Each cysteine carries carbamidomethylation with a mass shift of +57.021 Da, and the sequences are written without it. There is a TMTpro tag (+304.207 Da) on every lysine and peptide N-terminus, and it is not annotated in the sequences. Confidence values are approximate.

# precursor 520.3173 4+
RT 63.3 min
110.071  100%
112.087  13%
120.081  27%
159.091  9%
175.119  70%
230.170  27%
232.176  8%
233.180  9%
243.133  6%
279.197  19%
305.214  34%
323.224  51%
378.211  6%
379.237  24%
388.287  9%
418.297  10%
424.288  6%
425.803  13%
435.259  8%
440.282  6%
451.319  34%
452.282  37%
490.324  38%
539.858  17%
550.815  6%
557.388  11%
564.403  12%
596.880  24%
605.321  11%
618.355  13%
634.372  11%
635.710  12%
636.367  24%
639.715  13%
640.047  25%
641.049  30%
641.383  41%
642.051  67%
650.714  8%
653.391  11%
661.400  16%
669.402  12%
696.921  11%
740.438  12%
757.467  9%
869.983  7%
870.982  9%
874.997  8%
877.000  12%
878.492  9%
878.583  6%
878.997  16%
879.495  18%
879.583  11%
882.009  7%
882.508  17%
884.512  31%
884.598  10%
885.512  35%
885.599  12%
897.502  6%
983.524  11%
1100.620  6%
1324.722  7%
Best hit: KLEVNEAELLRR
Confidence in the match: 99%
Close rivals: -
Monoisotopic mass: 2077.2505 Da
Intensity explained: 29%
Observed mass: 2077.240 Da
Order not shown by the fragments: K1-L2, L9-R11
Explained peaks:
175.12,y1
490.32,b3(2+)
305.21,cleaved tag
379.24,y6(2+)
596.88,b5(2+)
279.20,y4(2+)
539.86,b4(2+)
661.40,b6(2+)
425.80,b2(2+)
112.09,imm R-NH3
669.40,y5-NH3
740.44,y6-NH3
983.52,y8-NH3
696.92,b7(2+)
557.39,y4
757.47,y6
1324.72,y11-NH3

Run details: The material is from Homo sapiens. Proteins were digested with trypsin. Instrument: Orbitrap Exploris 480; fragmentation: HCD.